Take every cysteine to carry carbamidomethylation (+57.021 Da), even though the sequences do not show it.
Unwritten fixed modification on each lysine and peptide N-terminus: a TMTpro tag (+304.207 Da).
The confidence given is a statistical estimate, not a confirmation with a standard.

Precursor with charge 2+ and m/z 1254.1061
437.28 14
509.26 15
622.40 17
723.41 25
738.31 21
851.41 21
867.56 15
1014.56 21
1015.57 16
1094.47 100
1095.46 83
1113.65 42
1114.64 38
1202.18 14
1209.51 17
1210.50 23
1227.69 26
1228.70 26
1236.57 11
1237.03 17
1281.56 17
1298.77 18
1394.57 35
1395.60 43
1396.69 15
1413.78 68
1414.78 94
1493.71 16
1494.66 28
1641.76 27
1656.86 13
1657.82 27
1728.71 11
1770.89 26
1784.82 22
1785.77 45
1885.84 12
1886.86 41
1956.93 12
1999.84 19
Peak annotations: 437.28 -> y3; 509.26 -> b2; 622.40 -> b3; 723.41 -> b4; 738.31 -> y6; 851.41 -> y7; 867.56 -> b6; 1014.56 -> b7; 1015.57 -> b7 M+1; 1094.47 -> y9; 1095.46 -> y9 M+1; 1113.65 -> b8; 1114.64 -> b8 M+1; 1209.51 -> y10; 1227.69 -> b9; 1298.77 -> b10; 1394.57 -> y12; 1413.78 -> b11; 1493.71 -> y13; 1656.86 -> b13; 1784.82 -> y16; 1885.84 -> y17
ID: GFLTGSFVNADNELGEDDFR [very high, 99%]
Elemental formula: C104[13C]7H164N26[15N]2O38
Precursor mass error: +1.6 ppm
Matched intensity: 57%
Organism: Streptomyces formicae
Order not fixed by the main ion series: G1-F2, G5-S6, N12-E13, G15-D17, D18-R20

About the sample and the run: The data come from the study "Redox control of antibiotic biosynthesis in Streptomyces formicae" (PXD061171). Sample: Streptomyces formicae. Experimental condition: material: whole-cell biomass; medium: SFM agar; time: 5 days growth. Proteins were proteolysed with trypsin. Precursors were fragmented using CID; instrument: Orbitrap Eclipse. MS2 resolution: low (0.5 m/z tolerance).